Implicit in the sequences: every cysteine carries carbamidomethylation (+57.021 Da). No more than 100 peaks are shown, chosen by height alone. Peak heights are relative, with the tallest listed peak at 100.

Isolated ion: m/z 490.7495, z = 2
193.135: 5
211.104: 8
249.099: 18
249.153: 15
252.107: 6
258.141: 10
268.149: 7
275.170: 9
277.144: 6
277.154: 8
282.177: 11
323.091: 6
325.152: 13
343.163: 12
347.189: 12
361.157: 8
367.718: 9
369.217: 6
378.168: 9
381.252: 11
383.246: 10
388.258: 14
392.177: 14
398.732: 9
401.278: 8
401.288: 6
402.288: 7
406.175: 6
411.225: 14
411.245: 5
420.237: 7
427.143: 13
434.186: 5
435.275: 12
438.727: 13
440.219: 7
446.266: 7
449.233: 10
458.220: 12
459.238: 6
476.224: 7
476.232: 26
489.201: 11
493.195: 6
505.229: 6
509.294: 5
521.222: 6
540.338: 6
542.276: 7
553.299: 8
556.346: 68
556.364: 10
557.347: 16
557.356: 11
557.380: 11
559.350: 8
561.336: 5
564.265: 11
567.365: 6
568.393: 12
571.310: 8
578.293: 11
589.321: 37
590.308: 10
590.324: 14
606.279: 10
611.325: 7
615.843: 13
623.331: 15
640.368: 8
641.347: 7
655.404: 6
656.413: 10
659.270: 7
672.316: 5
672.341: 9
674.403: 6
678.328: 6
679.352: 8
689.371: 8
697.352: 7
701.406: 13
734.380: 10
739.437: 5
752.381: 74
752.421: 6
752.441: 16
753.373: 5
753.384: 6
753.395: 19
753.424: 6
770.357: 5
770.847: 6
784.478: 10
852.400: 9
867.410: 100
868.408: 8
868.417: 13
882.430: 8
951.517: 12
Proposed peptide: LDYLEAEK
How sure: probable
Other possibilities: none in contention
Calculated mass: 979.4862 Da
Share of listed intensity explained: 30%
Protein's organism: Candidatus Lokiarchaeum
Order not fixed by the main ion series: A6-K8
Assigned peaks: {"211.10": "b2-H2O", "258.14": "y2-H2O", "347.19": "y3", "392.18": "b3", "458.22": "y4-H2O", "476.23": "y4", "521.22": "int(DYLE)", "571.31": "y5-H2O", "589.32": "y5", "590.32": "y5 isotope", "734.38": "y6-H2O", "752.38": "y6", "867.41": "y7", "868.41": "y7 isotope", "868.42": "y7 isotope"}

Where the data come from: The specimen is from Candidatus Lokiarchaeum ossiferum. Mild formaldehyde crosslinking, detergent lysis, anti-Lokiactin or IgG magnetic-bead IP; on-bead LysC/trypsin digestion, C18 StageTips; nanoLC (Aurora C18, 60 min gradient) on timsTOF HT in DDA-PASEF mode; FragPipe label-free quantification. The proteins were cleaved with trypsin. MS used: timsTOF HT.